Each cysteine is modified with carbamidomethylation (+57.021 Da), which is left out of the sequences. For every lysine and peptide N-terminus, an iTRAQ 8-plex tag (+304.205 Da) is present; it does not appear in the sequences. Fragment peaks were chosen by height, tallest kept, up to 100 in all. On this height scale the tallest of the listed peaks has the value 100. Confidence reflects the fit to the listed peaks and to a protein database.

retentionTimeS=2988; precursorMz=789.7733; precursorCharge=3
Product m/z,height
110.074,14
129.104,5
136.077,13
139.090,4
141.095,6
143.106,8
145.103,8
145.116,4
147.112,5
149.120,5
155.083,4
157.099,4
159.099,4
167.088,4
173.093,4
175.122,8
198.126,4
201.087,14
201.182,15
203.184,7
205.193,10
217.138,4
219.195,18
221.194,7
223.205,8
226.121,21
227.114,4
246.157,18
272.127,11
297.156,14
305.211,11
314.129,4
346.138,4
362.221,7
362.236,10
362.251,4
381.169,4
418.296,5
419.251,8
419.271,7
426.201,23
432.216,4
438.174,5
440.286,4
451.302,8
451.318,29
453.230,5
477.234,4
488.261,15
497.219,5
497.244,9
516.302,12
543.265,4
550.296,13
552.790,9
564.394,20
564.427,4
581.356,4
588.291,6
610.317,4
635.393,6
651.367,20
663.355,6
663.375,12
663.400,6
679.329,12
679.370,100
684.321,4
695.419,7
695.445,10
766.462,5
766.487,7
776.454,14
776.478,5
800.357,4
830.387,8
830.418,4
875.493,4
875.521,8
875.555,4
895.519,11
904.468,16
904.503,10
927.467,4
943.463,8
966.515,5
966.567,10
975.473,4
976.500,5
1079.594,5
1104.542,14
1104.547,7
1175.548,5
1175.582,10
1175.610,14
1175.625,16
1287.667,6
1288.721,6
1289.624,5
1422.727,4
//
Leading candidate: GPGYPQAEALLAEAMLK
Probability: 0.99
Modifications: only the fixed ones | Molecular formula: C93[13C]14H175N25[15N]2O30S | Calculated mass: 2366.3129 Da | Precursor error: -6.3 ppm | Matched intensity: 34% | Organism: Felis catus | Observed mass: 2366.298 Da
Annotation:
136.077	Imm-Y
297.156	internal PQA
305.211	cleaved tag
362.236	b1
426.201	internal PQAE
451.318	y1
516.302	b3
564.394	y2
610.317	internal PQAEAL
679.370	b4
695.445	y3
766.487	y4
895.519	y5
904.468	b6
966.567	y6
1104.547	b8
1175.610	b9

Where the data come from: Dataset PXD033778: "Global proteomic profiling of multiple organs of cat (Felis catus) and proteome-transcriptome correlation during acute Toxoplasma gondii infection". Derived from Felis catus. Sample details: time: 7 days post-infection. Protease used: trypsin. Instrument | TripleTOF 5600.